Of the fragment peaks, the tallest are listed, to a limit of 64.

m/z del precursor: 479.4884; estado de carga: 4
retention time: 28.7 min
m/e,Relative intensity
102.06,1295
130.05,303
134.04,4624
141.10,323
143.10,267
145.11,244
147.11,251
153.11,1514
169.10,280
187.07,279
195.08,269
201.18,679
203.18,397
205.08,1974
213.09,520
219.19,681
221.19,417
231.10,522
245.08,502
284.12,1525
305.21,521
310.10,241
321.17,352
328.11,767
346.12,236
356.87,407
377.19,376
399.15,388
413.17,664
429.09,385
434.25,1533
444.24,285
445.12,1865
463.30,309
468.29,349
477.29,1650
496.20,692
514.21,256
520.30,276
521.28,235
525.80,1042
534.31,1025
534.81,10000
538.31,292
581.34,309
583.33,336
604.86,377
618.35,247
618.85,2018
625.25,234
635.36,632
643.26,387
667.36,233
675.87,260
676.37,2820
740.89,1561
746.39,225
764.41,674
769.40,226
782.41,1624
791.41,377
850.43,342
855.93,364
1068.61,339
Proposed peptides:
- [iTRAQ8plex]-ESK[iTRAQ8plex]DPADETEAD (near certain, 99%)
Modified residues: an iTRAQ 8-plex tag on the N-terminus and an iTRAQ 8-plex tag on K3
Chemical formula: C65[13C]14H127N19[15N]2O33
Error: -3.7 ppm
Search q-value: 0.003
Annotation:
134.04 y1
205.08 y2
434.25 b1
521.28 b2
477.29 b3++
1068.61 b4
534.81 b4++
583.33 b5++
618.85 b6++
676.37 b7++
740.89 b8++
791.41 b9++
855.93 b10++
187.07 y2-H2O
468.29 b3-H2O++
525.80 b4-H2O++
667.36 b7-H2O++
782.41 b9-H2O++
141.10 PA-CO internal
169.10 PA internal
213.09 DP internal
231.10 ET internal
245.08 DE internal
284.12 DPA internal
328.11 DET-H2O internal
346.12 DET internal
399.15 DPAD internal
413.17 PADE internal
514.21 PADET internal
635.36 SK[iTRAQ8plex]D internal
643.26 PADETE internal
102.06 immonium E
305.21 tag ion

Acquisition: The sample derives from Rattus rattus. Recorded for this sample: material: INS-1E insulinoma cells; strain: INS-1E. Protease: trypsin. Mass spectrometer: LTQ Orbitrap Velos. Fragmentation method: HCD.